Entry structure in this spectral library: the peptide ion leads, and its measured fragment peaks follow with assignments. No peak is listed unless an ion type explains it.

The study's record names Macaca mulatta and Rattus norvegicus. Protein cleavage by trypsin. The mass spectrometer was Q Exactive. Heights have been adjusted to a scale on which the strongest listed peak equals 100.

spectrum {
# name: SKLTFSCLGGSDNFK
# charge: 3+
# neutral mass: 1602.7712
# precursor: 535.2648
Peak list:
120.081  47 (imm(F)),
129.102  54 (y1-18),
130.086  13 (y1-17),
143.118  7 (int(LG-28)),
145.061  3 (int(GS)),
147.112  22 (y1),
171.112  6 (int(LG)),
187.144  3 (int(LT-28)),
189.105  9 (int(CL-28)),
203.065  5 (int(SD)),
215.138  5 (int(LT)),
216.134  6 (b2),
217.100  2 (int(CL)),
294.180  14 (y2),
311.206  5 (b3-18),
325.150  3 (y6-18^2),
329.218  3 (b3),
353.659  2 (y7-18^2),
391.196  5 (y3-17),
408.223  13 (y3),
523.246  11 (y4),
559.321  6 (b5-18),
577.336  7 (b5),
610.281  14 (y5),
646.354  6 (b6-18),
667.301  26 (y6),
706.317  6 (y7-18),
707.301  6 (y7-17),
724.324  100 (y7),
749.367  11 (b7-18),
767.369  19 (b7),
837.409  6 (y8),
940.414  3 (y9)
}
Match confidence: 99%